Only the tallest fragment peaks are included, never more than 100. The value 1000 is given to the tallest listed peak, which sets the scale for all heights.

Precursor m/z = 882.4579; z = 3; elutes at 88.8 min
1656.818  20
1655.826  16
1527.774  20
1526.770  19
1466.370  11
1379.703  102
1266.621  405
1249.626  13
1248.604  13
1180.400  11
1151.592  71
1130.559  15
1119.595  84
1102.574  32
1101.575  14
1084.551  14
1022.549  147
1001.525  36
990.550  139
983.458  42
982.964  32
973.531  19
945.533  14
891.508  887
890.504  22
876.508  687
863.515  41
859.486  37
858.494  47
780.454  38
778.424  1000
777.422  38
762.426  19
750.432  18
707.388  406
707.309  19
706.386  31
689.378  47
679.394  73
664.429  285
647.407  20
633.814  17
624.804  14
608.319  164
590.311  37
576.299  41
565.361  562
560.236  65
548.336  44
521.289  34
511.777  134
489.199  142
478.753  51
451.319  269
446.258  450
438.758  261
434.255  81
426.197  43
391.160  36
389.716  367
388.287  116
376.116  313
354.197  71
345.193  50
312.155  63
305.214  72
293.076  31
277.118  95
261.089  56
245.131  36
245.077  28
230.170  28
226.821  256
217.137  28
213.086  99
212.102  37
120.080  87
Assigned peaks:
451.319 y1
565.361 y2
664.429 y3
876.508 y5
438.758 y5++
990.550 y6
1119.595 y7
434.255 b1
521.289 b2
608.319 b3
707.388 b4
778.424 b5
891.508 b6
1022.549 b7
1151.592 b8
1266.621 b9
1379.703 b10
1526.770 b11
1655.826 b12
548.336 y2-NH3
647.407 y3-NH3
762.426 y4-NH3
858.494 y5-H2O
859.486 y5-NH3
973.531 y6-NH3
1101.575 y7-H2O
1102.574 y7-NH3
1249.626 y8-NH3
590.311 b3-H2O
689.378 b4-H2O
1248.604 b9-H2O
679.394 a4
750.432 a5
863.515 a6
212.102 internal-NP
213.086 internal-PD
217.137 internal-LM-CO
245.077 internal-ED
245.131 internal-LM
261.089 internal-ME
277.118 internal-FE
312.155 internal-PDV
376.116 internal-MED
391.160 internal-FEN
426.197 internal-NPDV
489.199 internal-LMED
120.080 F immonium
305.214 whole tag
1527.774 b11 13C
1656.818 b12 13C
Likeliest peptide: [TMTpro]-ESSVALMEDLFENPDVNK[TMTpro]
Assignment confidence: high, 99%
Mods: a TMTpro tag on the N-terminus and a TMTpro tag on K18 | Elemental formula: C103[13C]14H187N23[15N]4O39S | Calculated mass: 2644.3551 Da | Precursor mass error: -1.2 ppm | Protein: HD-GYP hydrolase domain containing protein (Bd2325, Q6MKR0) | Measured neutral mass: 2644.352 Da | Stretches of unproven order: P14-D15

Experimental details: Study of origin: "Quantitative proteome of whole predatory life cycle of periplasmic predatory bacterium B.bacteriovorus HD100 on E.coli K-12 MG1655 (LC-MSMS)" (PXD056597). The origin of the sample is Bdellovibrio bacteriovorus HD100. The sample: strain: HD100 and K-12 MG1655; material: cell pellet; genotype: wild type; medium: Ca/HEPES buffer. Proteins were subjected to digestion with trypsin. For these measurements the instrument was Orbitrap Fusion Lumos.